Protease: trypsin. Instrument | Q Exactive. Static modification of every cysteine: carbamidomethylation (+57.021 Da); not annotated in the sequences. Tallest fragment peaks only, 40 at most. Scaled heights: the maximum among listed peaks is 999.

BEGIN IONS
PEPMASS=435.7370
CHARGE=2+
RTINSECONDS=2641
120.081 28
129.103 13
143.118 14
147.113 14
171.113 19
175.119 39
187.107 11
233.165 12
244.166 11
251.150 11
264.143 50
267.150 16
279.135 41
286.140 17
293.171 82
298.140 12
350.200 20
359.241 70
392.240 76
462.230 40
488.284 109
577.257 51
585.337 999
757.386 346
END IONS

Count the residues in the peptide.
The peptide is 8 residues long.

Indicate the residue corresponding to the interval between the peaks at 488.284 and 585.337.
Here the gap is 97.053, a match for proline (P) with its residue mass of 97.053.

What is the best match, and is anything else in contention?
LGDPEALR, probability 0.99

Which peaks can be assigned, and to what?
ion	m/z
a2	143.118
b2	171.113
y1	175.119
b3	286.140
y5(2+)	293.171
int PEA	298.140
y3	359.241
y4	488.284
y5	585.337
y7	757.386

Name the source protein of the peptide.
Transforming growth factor-beta-induced protein ig-h3 (TGFBI, Q15582), residues 297 to 304.

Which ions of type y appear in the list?
y1, y3, y4, y5 and y7.